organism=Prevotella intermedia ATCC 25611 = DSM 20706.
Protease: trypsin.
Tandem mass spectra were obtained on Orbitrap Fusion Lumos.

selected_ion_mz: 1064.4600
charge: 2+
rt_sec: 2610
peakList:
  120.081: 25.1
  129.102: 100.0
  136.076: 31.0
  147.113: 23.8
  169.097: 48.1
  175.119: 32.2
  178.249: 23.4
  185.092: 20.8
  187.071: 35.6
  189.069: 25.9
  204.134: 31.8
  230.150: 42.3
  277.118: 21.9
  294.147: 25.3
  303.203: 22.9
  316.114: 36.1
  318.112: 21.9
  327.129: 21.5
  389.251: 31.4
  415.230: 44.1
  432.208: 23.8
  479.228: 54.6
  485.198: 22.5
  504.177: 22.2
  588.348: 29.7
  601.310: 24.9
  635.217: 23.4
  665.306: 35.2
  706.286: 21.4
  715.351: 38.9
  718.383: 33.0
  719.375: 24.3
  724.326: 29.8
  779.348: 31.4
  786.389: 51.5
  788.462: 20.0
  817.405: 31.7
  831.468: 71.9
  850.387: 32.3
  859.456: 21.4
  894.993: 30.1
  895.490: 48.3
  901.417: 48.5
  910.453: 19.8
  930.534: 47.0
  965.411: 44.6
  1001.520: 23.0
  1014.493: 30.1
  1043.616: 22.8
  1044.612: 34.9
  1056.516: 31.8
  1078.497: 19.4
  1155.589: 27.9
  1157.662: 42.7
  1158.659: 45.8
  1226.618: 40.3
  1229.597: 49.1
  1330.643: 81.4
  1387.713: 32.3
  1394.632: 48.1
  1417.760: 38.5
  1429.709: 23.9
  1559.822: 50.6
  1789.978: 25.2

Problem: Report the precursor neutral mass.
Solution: Mass (neutral) 2126.905 Da, computed as (m/z − 1.00728) × 2.

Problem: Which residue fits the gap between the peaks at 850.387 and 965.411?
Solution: The spacing comes out at 115.024. That corresponds to aspartate (D), residue mass 115.027.

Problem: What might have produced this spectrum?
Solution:
1) MGMGEEVTSQIDANWGQM[Oxidation]K (confident, 99%)

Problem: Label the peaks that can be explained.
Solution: y1-H2O = 129.102, y1 = 147.113, b2 = 189.069, y2-CH4SO = 230.150, y2-NH3 = 277.118, y2 = 294.147, y4-CH4SO = 415.230, y4 = 479.228, y5-CH4SO = 601.310, b6 = 635.217, y5 = 665.306, y6-CH4SO = 715.351, y6 = 779.348, y7-CH4SO = 786.389, y7 = 850.387, y8-CH4SO = 901.417, y8 = 965.411, y9-CH4SO = 1014.493, y9 = 1078.497, y11-CH4SO = 1229.597, y12-CH4SO = 1330.643, y12 = 1394.632, y13-CH4SO = 1429.709

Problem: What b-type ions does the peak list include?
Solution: b2 and b6.

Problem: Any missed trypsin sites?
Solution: It has none.

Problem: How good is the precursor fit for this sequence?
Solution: That is an error of -0.8 ppm, since the calculated m/z is 1064.4608.